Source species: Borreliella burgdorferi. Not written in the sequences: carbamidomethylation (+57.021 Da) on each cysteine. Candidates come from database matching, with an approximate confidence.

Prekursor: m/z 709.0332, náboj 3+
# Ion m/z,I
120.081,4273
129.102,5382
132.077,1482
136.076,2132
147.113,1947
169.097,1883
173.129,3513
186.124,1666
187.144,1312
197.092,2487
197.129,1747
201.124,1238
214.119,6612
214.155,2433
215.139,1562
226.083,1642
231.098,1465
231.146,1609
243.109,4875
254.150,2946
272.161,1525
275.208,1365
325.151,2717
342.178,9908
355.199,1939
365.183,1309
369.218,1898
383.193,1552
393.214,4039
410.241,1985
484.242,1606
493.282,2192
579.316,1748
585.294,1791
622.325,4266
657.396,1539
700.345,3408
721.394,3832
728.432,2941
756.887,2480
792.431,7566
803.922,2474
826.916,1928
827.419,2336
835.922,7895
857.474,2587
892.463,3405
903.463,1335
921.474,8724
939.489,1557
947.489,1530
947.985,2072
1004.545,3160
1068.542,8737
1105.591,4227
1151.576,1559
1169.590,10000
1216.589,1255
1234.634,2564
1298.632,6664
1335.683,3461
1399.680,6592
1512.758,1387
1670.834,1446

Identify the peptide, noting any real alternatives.
1) VNQIGTLTETFEAVEM(ox)AKK (high)

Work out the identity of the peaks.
[(120.081, "F immonium"), (129.102, "y(1)-H2O"), (147.113, "y(1)"), (186.124, "a(2)"), (187.144, "internal TL-CO"), (197.092, "b(2)-NH3"), (197.129, "internal TL-H2O"), (214.119, "b(2)"), (215.139, "internal TL"), (231.098, "internal TE"), (243.109, "internal NQ"), (254.150, "internal IGT-H2O"), (272.161, "internal IGT"), (275.208, "y(2)"), (325.151, "b(3)-NH3"), (342.178, "b(3)"), (493.282, "y(4)"), (585.294, "y(10)++"), (622.325, "y(5)"), (657.396, "y(6)-CH4SO"), (700.345, "y(12)++"), (721.394, "y(6)"), (728.432, "y(7)-CH4SO"), (756.887, "y(13)++"), (792.431, "y(7)"), (803.922, "y(15)-CH4SO++"), (826.916, "y(15)-H2O++"), (827.419, "y(15)-H2O++ M+1"), (835.922, "y(15)++"), (857.474, "y(8)-CH4SO"), (892.463, "y(16)++"), (903.463, "y(8)-H2O"), (921.474, "y(8)"), (939.489, "b(9)-NH3"), (947.489, "y(17)-H2O++"), (947.985, "y(17)-NH3++"), (1004.545, "y(9)-CH4SO"), (1068.542, "y(9)"), (1105.591, "y(10)-CH4SO"), (1151.576, "y(10)-H2O"), (1169.590, "y(10)"), (1234.634, "y(11)-CH4SO"), (1298.632, "y(11)"), (1335.683, "y(12)-CH4SO"), (1399.680, "y(12)"), (1512.758, "y(13)"), (1670.834, "y(15)")]

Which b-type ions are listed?
b2 and b3.